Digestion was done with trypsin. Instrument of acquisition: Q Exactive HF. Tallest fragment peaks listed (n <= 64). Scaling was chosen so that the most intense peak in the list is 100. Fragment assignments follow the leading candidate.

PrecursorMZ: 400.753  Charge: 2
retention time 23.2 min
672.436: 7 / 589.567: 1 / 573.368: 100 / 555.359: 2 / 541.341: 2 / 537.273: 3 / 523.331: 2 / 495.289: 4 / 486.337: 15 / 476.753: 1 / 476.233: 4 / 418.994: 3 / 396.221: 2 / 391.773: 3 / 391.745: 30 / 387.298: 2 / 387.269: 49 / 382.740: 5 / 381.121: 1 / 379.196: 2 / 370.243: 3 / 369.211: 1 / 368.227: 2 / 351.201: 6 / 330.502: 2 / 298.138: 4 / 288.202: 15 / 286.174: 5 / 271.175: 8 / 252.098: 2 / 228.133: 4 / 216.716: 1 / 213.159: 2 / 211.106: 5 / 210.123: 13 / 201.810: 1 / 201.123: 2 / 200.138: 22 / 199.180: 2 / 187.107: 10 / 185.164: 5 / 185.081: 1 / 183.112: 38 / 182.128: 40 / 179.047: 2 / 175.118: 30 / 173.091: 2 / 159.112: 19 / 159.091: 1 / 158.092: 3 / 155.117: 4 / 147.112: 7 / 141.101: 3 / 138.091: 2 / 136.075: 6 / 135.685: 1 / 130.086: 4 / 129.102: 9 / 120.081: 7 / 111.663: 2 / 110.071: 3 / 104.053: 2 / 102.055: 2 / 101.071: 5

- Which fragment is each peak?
  175.118 (y1 +R), 288.202 (y2 +I), 387.269 (y3 +V), 486.337 (y4 +V), 573.368 (y5 +S), 672.436 (y6 +V), 228.133 (b2 +QV), 158.092 (y1-NH3), 271.175 (y2-NH3), 370.243 (y3-NH3), 555.359 (y5-H2O), 210.123 (b2-H2O), 211.106 (b2-NH3), 298.138 (b3-NH3), 396.221 (b4-H2O), 495.289 (b5-H2O), 101.071 (a1), 200.138 (a2), 391.745 (prec-H2O 2+), 159.112 (VS-CO internal), 185.164 (VI-CO internal), 187.107 (VS internal), 213.159 (VI internal), 286.174 (VSV internal)

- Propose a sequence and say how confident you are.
  1) QVSVVIR	99%

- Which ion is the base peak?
  It is y5 at m/z 573.368: the last 5 residues (SVVIR), charge 1+.

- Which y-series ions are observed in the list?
  y1, y2, y3, y4, y5 and y6.

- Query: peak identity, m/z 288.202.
  m/z 288.202 represents y2, namely the last 2 residues (IR), charge 1+.

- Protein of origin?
  Counting factor 60-like (LOC116299823, A0A6P8I8L1, Actinia tenebrosa), residues 49 to 55.